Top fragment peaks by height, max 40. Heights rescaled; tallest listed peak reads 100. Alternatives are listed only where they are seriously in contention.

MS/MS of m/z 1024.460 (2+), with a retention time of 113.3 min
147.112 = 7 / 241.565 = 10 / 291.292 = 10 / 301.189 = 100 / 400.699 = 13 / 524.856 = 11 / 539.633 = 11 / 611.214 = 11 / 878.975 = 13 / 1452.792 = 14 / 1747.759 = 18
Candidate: NPDGTMNLMNWEC(cam)AIPGK
Certainty: tentative, 60%
Peaks accounted for: 147.112 [y1]; 301.189 [y3]; 1747.759 [b15]

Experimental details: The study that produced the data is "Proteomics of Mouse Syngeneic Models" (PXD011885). Sample source (organism): Mus musculus. The sample: strain: F9; tumor type: teratocarcinoma; extract: membrane-enriched fraction. The protein sample was treated with trypsin for digestion. Fragmentation by HCD; spectra measured on Q Exactive.